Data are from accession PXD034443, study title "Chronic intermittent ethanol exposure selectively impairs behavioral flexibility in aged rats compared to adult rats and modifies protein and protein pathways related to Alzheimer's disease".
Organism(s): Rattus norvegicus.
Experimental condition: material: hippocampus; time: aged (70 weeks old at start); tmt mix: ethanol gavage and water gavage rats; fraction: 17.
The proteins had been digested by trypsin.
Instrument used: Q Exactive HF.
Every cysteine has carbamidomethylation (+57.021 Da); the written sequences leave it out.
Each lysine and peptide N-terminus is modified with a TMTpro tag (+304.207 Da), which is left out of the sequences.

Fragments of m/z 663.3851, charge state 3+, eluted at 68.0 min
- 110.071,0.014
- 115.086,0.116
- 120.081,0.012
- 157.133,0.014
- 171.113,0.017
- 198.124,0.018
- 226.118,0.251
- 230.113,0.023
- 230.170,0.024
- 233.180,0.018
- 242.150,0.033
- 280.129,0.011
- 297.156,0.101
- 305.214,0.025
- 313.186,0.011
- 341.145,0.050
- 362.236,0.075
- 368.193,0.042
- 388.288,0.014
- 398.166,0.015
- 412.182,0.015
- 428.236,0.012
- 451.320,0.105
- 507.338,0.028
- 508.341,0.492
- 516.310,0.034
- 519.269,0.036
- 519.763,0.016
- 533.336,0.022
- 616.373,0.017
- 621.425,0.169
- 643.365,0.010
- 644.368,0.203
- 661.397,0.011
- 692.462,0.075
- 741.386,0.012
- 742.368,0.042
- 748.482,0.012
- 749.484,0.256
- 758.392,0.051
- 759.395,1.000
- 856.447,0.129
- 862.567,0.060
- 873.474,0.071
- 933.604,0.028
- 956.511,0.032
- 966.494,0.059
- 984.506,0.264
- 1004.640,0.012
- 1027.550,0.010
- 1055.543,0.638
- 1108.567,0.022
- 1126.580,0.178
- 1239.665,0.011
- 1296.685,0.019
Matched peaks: b5 at 759.40, b8 at 1055.54, y2 at 508.34, b7 at 984.51, y5 at 749.48, PQ internal at 226.12, b4 at 644.37, b9 at 1126.58, y3 at 621.43, b6 at 856.45, y1 at 451.32, PQA internal at 297.16, b1 at 362.24, y4 at 692.46, y6 at 862.57, b7-H2O at 966.49, QDP internal at 341.15, PQAA internal at 368.19, b5-NH3 at 742.37, b3 at 516.31, ALG internal at 242.15, a7 at 956.51, y7 at 933.60, intact tag at 305.21, b9-H2O at 1108.57, b11 at 1296.69, PQ-CO internal at 198.12, a4 at 616.37, LG internal at 171.11, PGQD internal at 398.17, DPQA internal at 412.18, b5-H2O at 741.39, y8 at 1004.64, b10 at 1239.67, AALG internal at 313.19, a8 at 1027.55
Best match: GPGQDPQAALGALGK (prob. 99%)
Chemical formula: C75[13C]14H148N20[15N]4O26
Calculated monoisotopic mass: 1987.1348 Da
Bonds covered: 13 of 14
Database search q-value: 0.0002
Precursor neutral mass: 1987.133 Da